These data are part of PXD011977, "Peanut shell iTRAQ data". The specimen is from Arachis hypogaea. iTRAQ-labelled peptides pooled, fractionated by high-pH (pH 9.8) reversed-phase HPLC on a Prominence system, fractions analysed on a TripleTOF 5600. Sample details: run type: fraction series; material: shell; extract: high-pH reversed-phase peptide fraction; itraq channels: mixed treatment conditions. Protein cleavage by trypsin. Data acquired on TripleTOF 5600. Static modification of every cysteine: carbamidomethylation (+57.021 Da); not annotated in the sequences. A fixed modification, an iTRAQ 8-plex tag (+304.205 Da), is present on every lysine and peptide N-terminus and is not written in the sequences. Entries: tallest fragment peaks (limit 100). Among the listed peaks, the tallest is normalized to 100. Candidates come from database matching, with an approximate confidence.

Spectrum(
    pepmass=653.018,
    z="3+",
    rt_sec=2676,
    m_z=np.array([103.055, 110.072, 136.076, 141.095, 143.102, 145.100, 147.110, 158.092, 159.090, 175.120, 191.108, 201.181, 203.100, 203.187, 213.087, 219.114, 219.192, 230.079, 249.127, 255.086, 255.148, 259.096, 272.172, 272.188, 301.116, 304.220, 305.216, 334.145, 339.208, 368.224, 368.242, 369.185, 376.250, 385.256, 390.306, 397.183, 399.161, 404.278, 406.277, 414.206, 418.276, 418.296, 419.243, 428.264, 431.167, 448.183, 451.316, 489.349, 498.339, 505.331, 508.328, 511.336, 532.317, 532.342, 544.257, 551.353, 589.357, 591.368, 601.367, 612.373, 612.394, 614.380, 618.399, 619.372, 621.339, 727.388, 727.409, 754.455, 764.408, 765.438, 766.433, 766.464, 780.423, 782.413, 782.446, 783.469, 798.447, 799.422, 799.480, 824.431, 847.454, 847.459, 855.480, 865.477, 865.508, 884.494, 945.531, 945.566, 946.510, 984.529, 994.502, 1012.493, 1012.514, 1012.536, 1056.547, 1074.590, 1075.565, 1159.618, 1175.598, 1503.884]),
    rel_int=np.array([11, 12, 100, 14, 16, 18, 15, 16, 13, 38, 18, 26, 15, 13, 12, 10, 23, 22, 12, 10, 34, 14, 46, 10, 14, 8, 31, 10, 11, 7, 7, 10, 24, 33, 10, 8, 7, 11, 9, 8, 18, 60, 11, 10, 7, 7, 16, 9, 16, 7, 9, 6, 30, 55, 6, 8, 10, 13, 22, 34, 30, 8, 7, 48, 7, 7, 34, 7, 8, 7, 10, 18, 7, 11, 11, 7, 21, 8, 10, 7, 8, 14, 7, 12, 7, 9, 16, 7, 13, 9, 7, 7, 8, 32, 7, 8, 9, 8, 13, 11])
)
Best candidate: INSYTEFADNILPR, almost certain, 99%
Modifications: only the fixed ones; Elemental formula: C81[13C]7H137N22[15N]O27; Cleavages seen: 12 of 13; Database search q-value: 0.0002; Source protein: 1,4-alpha-glucan-branching enzyme 1, chloroplastic/amyloplastic (Ahy_A08g037742, A0A445BRM6); Position in protein: 271-284; Taxon: Arachis hypogaea; Precursor neutral mass: 1956.032 Da; Order not fixed by the main ion series: T5-E6
Peak assignments: {"immonium Y": 136.076, "y(1)-17": 158.092, "y(1)": 175.120, "int FA": 219.114, "int DN": 230.079, "y(2)-17": 255.148, "y(2)": 272.172, "int ADN": 301.116, "y(3)-17": 368.224, "y(3)": 385.256, "a(1)": 390.306, "b(1)": 418.296, "int FADN": 448.183, "y(4)": 498.339, "b(2)": 532.342, "a(3)": 591.368, "b(3)-18": 601.367, "y(5)": 612.373, "b(3)": 619.372, "y(6)": 727.409, "b(4)": 782.446, "y(7)": 798.447, "b(5)-18": 865.477, "y(8)": 945.531, "a(6)": 984.529, "b(6)-18": 994.502, "b(6)": 1012.536, "y(9)-18": 1056.547, "y(10)": 1175.598}